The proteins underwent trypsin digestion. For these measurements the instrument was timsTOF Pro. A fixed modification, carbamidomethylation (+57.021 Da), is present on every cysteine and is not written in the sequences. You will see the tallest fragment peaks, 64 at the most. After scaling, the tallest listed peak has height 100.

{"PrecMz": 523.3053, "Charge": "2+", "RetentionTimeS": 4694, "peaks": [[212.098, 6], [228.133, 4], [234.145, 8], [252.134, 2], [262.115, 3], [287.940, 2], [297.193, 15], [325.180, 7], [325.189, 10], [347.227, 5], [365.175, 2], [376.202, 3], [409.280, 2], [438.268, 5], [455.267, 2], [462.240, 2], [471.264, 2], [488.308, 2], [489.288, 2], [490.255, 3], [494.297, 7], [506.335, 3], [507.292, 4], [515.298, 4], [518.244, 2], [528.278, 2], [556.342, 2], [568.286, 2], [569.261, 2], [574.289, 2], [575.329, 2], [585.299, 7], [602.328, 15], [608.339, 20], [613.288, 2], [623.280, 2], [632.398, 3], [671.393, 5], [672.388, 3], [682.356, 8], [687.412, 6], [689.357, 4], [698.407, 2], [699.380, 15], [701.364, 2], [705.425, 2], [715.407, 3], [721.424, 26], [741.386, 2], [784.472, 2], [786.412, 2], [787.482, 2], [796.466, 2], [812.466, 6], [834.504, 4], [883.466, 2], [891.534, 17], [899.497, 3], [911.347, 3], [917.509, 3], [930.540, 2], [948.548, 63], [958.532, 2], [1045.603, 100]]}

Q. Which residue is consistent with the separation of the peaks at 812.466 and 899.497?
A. gap=87.031; residue=serine (S); residue mass=87.032

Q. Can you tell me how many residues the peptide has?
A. 10 residues in total.

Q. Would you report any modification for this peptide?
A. The answer is no.

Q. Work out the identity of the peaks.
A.
228.133,int. IN
234.145,y2
297.193,a4
325.189,b4
347.227,y3
438.268,b5
494.297,y4
608.339,y5
682.356,b7-NH3
699.380,b7
721.424,y6
784.472,a8
812.466,b8
834.504,y7
891.534,y8
899.497,b9
930.540,y9-H2O
948.548,y9
1045.603,parent

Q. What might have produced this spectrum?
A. PGGIINFISK, 99%

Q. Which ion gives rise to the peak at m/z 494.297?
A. The peak at m/z 494.297 is the ion y4, which here means the last 4 residues (FISK), charge 1+.

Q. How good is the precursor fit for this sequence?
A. The calculated m/z is 523.3057, so the error is -0.7 ppm.